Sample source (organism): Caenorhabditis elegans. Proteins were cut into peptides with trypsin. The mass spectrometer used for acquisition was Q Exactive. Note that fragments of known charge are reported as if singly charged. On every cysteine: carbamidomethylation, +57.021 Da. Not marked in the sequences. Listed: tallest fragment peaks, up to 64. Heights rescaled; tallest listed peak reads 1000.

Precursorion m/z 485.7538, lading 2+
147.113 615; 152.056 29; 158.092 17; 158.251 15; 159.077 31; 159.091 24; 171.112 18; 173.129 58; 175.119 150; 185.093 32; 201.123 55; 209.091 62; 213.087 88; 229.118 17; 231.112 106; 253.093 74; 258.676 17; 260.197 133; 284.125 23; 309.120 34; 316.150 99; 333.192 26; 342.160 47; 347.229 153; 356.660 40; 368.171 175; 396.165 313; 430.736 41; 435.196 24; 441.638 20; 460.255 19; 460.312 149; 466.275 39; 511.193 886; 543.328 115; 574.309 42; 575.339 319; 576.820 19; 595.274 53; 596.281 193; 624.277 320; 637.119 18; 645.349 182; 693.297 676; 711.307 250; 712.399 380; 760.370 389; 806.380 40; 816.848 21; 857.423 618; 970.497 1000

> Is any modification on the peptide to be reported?
Modified: yes (cyclisation to pyroglutamate on the N-terminus).

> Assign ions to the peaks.
970.50 (precursor); 511.19 (b4); 693.30 (b6-H2O); 147.11 (y1); 712.40 (y6); 624.28 (b5); 575.34 (y5); 396.17 (b3); 711.31 (b6); 596.28 (a5); 368.17 (a3); 347.23 (y3); 460.31 (y4); 260.20 (y2); 231.11 (a2); 316.15 (int(DIS)); 253.09 (int(HD)); 173.13 (int(IS-CO)); 201.12 (int(IS)); 806.38 (b7-H2O); 229.12 (int(DI))

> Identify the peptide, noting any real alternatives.
1. [Gln->pyro-Glu]-QFHDISLK (prob. 99%)

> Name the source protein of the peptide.
Mediator of RNA polymerase II transcription subunit 7 (let-49, Q95Q17), residues 243 to 250.

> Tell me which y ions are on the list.
y1, y2, y3, y4, y5 and y6.